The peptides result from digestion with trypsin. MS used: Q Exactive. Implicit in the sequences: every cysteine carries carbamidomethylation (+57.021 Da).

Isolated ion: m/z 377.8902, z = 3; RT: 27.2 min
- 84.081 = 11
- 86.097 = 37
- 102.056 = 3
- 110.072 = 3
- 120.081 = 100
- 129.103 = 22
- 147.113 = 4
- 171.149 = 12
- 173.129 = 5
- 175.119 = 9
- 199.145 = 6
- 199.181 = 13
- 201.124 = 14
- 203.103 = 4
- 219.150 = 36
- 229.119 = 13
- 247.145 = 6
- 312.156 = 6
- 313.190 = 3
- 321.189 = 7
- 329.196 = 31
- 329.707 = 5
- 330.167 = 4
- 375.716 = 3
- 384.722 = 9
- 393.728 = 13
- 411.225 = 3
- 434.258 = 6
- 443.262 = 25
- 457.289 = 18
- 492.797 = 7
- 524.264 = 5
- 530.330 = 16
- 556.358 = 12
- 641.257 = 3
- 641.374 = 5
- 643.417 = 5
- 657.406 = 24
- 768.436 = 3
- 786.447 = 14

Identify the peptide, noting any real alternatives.
FVVETVKPGR
Estimated probability: 99%
Other possibilities: none in contention

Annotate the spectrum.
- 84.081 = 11 immonium K-NH3
- 86.097 = 37 ?
- 102.056 = 3 immonium E
- 110.072 = 3 ?
- 120.081 = 100 immonium F
- 129.103 = 22 ?
- 147.113 = 4 ?
- 171.149 = 12 int. VV-CO
- 173.129 = 5 int. TV-CO
- 175.119 = 9 y_1
- 199.145 = 6 int. VV
- 199.181 = 13 ?
- 201.124 = 14 int. TV
- 203.103 = 4 ?
- 219.150 = 36 a_2
- 229.119 = 13 int. VE
- 247.145 = 6 b_2
- 312.156 = 6 int. VET-H2O
- 313.190 = 3 ?
- 321.189 = 7 ?
- 329.196 = 31 y_3
- 329.707 = 5 ?
- 330.167 = 4 int. VET
- 375.716 = 3 ?
- 384.722 = 9 y_7-H2O^2
- 393.728 = 13 y_7^2
- 411.225 = 3 ?
- 434.258 = 6 y_8-H2O^2
- 443.262 = 25 y_8^2
- 457.289 = 18 y_4
- 492.797 = 7 y_9^2
- 524.264 = 5 ?
- 530.330 = 16 ?
- 556.358 = 12 y_5
- 641.257 = 3 ?
- 641.374 = 5 ?
- 643.417 = 5 ?
- 657.406 = 24 y_6
- 768.436 = 3 y_7-H2O
- 786.447 = 14 y_7

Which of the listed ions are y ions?
y1, y3, y4, y5, y6, y7, y8 and y9.

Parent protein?
Protocatechuate 3,4-dioxygenase alpha chain (pcaG, P15109, Burkholderia cepacia), residues 105 to 114; the same sequence is also encoded elsewhere (other genes: 15).

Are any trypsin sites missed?
Zero missed sites.

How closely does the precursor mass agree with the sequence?
theoretical_mz=377.8889; error=+3.5 ppm.